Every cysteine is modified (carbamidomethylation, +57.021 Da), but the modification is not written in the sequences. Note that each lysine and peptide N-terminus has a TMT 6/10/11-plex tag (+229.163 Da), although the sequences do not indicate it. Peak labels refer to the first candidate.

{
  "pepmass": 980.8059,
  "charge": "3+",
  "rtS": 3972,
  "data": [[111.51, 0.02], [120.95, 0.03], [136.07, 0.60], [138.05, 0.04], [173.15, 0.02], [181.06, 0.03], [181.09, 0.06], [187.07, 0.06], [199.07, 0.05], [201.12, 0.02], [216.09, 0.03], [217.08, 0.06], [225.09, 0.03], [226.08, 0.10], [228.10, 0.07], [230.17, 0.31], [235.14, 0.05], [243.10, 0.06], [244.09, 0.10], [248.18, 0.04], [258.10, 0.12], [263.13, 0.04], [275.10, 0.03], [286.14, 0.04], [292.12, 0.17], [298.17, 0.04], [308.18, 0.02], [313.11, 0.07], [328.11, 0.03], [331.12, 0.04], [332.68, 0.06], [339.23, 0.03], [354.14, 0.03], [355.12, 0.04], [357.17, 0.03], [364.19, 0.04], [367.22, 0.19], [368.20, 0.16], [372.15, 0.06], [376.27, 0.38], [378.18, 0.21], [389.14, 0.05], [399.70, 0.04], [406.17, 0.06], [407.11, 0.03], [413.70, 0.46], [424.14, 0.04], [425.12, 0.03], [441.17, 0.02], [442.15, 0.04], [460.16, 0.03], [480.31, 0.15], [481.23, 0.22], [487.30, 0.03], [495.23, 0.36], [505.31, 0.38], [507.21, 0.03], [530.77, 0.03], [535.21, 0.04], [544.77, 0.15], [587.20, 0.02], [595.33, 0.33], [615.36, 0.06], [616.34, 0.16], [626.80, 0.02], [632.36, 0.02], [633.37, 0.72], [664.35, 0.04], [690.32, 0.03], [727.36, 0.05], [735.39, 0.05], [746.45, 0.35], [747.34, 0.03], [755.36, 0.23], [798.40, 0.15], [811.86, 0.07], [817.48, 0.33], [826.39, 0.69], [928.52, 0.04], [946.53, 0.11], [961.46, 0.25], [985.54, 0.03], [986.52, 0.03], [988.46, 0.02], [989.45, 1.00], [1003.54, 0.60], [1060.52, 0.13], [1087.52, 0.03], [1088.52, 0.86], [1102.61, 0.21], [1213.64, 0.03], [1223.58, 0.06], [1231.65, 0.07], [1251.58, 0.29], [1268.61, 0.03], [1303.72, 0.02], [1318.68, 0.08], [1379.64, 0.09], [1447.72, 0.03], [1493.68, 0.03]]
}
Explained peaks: y(1) +K at 376.27 | y(2) +E at 505.31 | y(3) +Q at 633.37 | y(4) +I at 746.45 | y(5) +A at 817.48 | y(6) +E at 946.53 | y(7) +G at 1003.54 | y(8) +V at 1102.61 | y(9) +E at 1231.65 | y(10) +S at 1318.68 | y(11) +E at 1447.72 | b(1) +H at 367.22 | b(2) +I at 480.31 | b(3) +D at 595.33 | b(3)²⁺ at 298.17 | b(4) +C at 755.36 | b(4)²⁺ at 378.18 | b(5) +A at 826.39 | b(5)²⁺ at 413.70 | b(6) +Y at 989.45 | b(6)²⁺ at 495.23 | b(7) +V at 1088.52 | b(7)²⁺ at 544.77 | b(8) +Y at 1251.58 | b(9) +Q at 1379.64 | b(9)²⁺ at 690.32 | b(10) +N at 1493.68 | b(10)²⁺ at 747.34 | b(11)²⁺ +E at 811.86 | y(2)-H2O at 487.30 | y(3)-H2O at 615.36 | y(3)-H2O²⁺ at 308.18 | y(6)-H2O at 928.52 | y(7)-H2O at 985.54 | y(7)-NH3 at 986.52 | y(9)-H2O at 1213.64 | a(1) at 339.23 | a(4) at 727.36 | a(5) at 798.40 | a(6) at 961.46 | a(7) at 1060.52 | a(8) at 1223.58 | int(GE) at 187.07 | int(ES-H2O) at 199.07 | int(NE-CO) at 216.09 | int(ES) at 217.08 | int(NE-H2O) at 226.08 | int(YV-CO) at 235.14 | int(QN) at 243.10 | int(NE) at 244.09 | int(QE) at 258.10 | int(YV) at 263.13 | int(EVG) at 286.14 | int(YQ) at 292.12 | int(NES-H2O) at 313.11 | int(NES) at 331.12 | int(QNE-H2O) at 354.14 | int(VGEA) at 357.17 | int(QNE) at 372.15 | int(IDC) at 389.14 | int(YQN) at 406.17 | int(NESE) at 460.16 | int(YQNE) at 535.21 | imm. Y at 136.07 | tag ion at 230.17
Peptide: HIDCAYVYQNESEVGEAIQEK
How sure: 0.99
Mods: only the fixed ones
Chemical formula: C122[13C]8H200N30[15N]2O43S
Calculated monoisotopic mass: 2939.4377 Da
Protein: aldose reductase (Akr1b10, Q8BIV6)
Species: Mus musculus
Neutral mass: 2939.396 Da
Order taken from the database: none

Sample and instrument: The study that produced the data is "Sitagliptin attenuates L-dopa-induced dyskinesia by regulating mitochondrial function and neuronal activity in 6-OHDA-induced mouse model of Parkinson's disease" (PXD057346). Sample origin: Mus musculus. The study tests whether sitagliptin, an antidiabetic drug, reduces L-dopa-induced dyskinesia in a mouse model of Parkinson's disease made by unilateral 6-OHDA lesion. Lesioned mice received L-dopa with vehicle or with sitagliptin for 11 days, and striatal proteomes were compared by TMT 11-plex labelling with high-pH fractionation. The sample: run type: fraction series; material: striatum; mixed conditions: vehicle + L-dopa and sitagliptin + L-dopa; fraction: fraction 03. Digestion: trypsin. Run on Orbitrap Exploris 240, fragmented with HCD.